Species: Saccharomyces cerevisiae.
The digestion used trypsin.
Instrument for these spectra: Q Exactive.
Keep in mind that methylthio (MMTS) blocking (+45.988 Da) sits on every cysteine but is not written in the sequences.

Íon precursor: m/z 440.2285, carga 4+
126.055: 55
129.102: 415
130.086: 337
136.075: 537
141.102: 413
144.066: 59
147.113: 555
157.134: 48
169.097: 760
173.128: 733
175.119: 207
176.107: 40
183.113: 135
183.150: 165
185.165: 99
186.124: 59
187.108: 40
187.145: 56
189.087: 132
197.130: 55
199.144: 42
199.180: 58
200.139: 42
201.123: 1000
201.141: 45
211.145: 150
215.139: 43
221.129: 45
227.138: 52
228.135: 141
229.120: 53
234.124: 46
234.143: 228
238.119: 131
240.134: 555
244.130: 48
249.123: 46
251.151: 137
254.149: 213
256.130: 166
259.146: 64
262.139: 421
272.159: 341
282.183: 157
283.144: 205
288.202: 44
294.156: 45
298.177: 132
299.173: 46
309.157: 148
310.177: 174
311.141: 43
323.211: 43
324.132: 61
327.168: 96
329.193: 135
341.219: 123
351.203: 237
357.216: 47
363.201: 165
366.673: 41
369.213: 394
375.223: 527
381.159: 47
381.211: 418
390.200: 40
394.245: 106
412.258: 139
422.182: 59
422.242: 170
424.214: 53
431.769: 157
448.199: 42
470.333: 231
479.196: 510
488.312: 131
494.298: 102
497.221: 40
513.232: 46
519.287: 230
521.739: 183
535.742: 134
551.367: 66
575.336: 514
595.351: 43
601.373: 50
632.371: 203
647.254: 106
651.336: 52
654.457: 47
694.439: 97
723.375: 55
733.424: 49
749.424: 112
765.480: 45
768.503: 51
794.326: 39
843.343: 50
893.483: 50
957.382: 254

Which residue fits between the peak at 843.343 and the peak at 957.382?
A residue mass of 114.043, that of asparagine (N), matches the observed gap of 114.039.

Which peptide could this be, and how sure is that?
- YFHEHENIISILDK: 0.99

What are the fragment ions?
129.10 y1-H2O; 130.09 y1-NH3; 136.08 immonium Y; 147.11 y1; 244.13 y2-H2O; 262.14 y2; 283.14 a2; 311.14 b2; 341.22 int(NII); 357.22 y3-H2O; 375.22 y3; 422.18 b6 2+; 448.20 b3; 479.20 b7 2+; 488.31 y4; 535.74 b8 2+; 575.34 y5; 843.34 b6; 957.38 b7